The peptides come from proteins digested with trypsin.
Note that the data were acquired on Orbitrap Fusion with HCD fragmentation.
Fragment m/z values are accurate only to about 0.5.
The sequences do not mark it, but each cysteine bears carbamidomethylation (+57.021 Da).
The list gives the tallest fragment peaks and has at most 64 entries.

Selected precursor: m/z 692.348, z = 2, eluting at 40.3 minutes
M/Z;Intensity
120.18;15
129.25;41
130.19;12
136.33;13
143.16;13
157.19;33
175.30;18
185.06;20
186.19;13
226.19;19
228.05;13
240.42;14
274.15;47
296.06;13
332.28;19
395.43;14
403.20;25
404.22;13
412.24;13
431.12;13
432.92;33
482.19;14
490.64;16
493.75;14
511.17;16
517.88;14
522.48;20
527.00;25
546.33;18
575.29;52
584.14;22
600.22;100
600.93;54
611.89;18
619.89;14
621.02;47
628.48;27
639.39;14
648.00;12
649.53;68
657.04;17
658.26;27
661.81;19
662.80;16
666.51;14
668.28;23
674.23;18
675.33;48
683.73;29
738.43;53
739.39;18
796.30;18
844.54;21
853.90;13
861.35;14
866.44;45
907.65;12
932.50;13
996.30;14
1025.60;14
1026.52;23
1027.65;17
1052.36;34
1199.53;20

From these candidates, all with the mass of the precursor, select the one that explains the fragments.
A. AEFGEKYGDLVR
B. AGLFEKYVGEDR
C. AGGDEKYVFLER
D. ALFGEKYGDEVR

ALFGEKYGDEVR, labeled D.

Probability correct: 0.99
Interpreted peaks:
274.15  y2
403.20  y3
575.29  y5
738.43  y6
866.44  y7
1052.36  y9
527.00  y9^2
1199.53  y10
600.22  y10^2
657.04  y11^2
185.06  b2
332.28  b3
157.19  a2
120.18  imm(F)
739.39  y6 13C